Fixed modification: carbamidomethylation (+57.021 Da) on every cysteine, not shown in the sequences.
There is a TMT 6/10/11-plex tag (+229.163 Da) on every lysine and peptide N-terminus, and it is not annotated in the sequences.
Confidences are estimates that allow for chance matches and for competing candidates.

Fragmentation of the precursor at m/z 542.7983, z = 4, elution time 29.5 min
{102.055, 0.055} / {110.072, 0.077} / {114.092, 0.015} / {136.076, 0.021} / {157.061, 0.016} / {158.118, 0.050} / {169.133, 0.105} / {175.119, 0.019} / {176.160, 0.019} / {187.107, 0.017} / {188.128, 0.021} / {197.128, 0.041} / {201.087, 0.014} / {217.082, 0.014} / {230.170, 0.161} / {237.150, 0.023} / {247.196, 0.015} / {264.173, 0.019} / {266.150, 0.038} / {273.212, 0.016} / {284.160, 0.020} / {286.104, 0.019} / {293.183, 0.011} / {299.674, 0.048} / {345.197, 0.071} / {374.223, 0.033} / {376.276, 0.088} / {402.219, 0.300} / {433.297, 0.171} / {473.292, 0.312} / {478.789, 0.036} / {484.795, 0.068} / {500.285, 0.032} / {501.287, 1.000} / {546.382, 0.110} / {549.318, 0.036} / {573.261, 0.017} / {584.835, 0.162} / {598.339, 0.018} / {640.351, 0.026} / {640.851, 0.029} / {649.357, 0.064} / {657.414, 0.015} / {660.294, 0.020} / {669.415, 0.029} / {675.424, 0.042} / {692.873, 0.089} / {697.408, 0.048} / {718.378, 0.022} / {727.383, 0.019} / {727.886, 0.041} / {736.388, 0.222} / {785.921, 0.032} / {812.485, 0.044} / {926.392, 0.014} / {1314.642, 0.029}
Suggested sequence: DGVPVSSEAERHELGK - 0.99
Modifications: only the fixed ones | Chemical formula: C87[13C]8H156N24[15N]2O31 | Theoretical neutral mass: 2167.1639 Da | Mass error: +0.1 ppm | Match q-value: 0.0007 | Source protein: Endoplasmic reticulum-Golgi intermediate compartment protein 3 (Ergic3, Q9CQE7) | Location: 111-126
What each peak is:
| m/z | ion |
|---|---|
| 102.055 | immonium E |
| 110.072 | immonium H |
| 169.133 | int. VP-CO |
| 187.107 | int. VS |
| 197.128 | int. VP |
| 201.087 | int. EA |
| 217.082 | int. SE |
| 230.170 | intact tag |
| 266.150 | int. PVS-H2O |
| 284.160 | int. PVS |
| 345.197 | b1 |
| 374.223 | a2 |
| 376.276 | y1 |
| 402.219 | b2 |
| 433.297 | y2 |
| 473.292 | a3 |
| 484.795 | y6 2+ |
| 501.287 | b3 |
| 546.382 | y3 |
| 549.318 | y7 2+ |
| 584.835 | y8 2+ |
| 598.339 | b4 |
| 640.351 | y9-H2O 2+ |
| 640.851 | y9-H2O 2+ isotope |
| 649.357 | y9 2+ |
| 657.414 | y4-H2O |
| 669.415 | a5 |
| 675.424 | y4 |
| 692.873 | y10 2+ |
| 697.408 | b5 |
| 727.383 | y11-H2O 2+ |
| 736.388 | y11 2+ |
| 785.921 | y12 2+ |
| 812.485 | y5 |

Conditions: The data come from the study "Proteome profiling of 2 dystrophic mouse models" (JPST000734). The sample material stems from Mus musculus. Muscle cryosections lysed in SDS, filter-aided digestion with trypsin, TMT10plex labelling, IPG-IEF pH 3.7-4.9 peptide fractionation; nanoLC C18 with DMSO/formic acid gradient, Q Exactive data-dependent top-5 HCD. Sample details: strain: C57BL/6 background; material: tibialis anterior muscle; health: mixed: healthy and Duchenne muscular dystrophy models; multiplexed genotypes: wild type, mdx, mdx52 (3 mice each); fraction: IEF fraction 63. enzyme=trypsin. Mass spectrometer Q Exactive, fragmentation HCD.